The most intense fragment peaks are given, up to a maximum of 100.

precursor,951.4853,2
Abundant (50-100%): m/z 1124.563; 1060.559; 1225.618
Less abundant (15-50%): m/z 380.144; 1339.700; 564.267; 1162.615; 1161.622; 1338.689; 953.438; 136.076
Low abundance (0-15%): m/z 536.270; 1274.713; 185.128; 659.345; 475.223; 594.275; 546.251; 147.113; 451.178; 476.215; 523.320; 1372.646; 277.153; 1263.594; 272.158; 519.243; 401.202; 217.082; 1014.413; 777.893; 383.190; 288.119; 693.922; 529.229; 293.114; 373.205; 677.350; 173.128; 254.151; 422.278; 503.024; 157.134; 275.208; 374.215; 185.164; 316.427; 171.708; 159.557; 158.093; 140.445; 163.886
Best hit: LASEYLTPEEM[Oxidation]VTFKK
Match confidence: firm, 99%
Not ruled out: none
Monoisotopic mass: 1900.9492 Da; Error: +3.6 ppm; Intensity explained: 64%; Bond coverage: 10 of 15; Protein: U4/U6.U5 tri-snRNP-associated protein 1 (SART1, O43290); Residues: 386-401; Precursor neutral mass: 1900.956 Da; Order taken from the database: L1-A2, P8-V12
Fragment matches:
- 136.076: Imm-Y
- 147.113: y1
- 157.134: a2
- 185.128: b2
- 217.082: internal SE
- 254.151: b3-H2O
- 272.158: b3
- 275.208: y2
- 277.153: internal YL
- 288.119: internal ASE
- 293.114: internal EY
- 373.205: a4
- 380.144: internal SEY
- 383.190: b4-H2O
- 401.202: b4
- 422.278: y3
- 523.320: y4
- 536.270: a5
- 546.251: b5-H2O
- 564.267: b5
- 659.345: b6-H2O
- 677.350: b6
- 1124.563: y9
- 1161.622: y10-CH4SO
- 1225.618: y10
- 1338.689: y11
- 1339.700: y11 M+1

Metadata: Sampled organism(s): Homo sapiens. Recorded for this sample: strain: LoVo. Digest: trypsin. For these spectra the fragmentation method was HCD.